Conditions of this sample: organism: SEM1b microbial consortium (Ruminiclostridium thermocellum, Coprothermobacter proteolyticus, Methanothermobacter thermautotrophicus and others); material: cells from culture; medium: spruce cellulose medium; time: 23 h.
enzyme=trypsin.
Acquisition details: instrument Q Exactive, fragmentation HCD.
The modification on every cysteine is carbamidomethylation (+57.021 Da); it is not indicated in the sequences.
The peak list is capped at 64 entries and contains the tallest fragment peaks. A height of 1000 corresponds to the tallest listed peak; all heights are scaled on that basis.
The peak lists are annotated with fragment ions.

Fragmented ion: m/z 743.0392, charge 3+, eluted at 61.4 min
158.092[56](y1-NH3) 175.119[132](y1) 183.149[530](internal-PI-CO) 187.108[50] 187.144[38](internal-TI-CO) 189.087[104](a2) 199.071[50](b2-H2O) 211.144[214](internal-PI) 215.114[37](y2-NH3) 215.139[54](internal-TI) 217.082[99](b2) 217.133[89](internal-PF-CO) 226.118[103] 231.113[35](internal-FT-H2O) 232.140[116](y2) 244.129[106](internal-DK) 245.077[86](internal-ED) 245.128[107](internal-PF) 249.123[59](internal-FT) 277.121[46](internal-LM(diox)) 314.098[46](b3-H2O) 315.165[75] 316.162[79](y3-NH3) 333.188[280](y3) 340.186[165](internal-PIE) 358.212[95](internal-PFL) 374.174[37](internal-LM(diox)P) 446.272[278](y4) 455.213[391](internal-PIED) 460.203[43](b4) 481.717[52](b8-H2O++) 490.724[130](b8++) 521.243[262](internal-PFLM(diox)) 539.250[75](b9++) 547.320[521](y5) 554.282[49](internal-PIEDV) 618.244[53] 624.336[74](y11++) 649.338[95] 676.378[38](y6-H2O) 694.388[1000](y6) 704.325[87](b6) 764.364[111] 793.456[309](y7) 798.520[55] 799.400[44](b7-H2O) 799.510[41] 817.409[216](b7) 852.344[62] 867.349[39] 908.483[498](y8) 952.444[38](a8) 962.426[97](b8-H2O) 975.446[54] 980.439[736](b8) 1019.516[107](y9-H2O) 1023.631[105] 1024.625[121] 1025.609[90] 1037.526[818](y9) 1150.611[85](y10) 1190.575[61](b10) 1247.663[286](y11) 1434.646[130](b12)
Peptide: DTDKPFLM(diox)PIEDVFTITGR
Posterior probability: 90%
Modifications: dioxidation on M8; Molecular formula: C99H155N23O33S; Error: +3.6 ppm; Share of listed intensity explained: 90%; Bonds covered: 15 of 18; Source protein: Elongation factor Tu (tufA, F4LRF2); Organism: Tepidanaerobacter acetatoxydans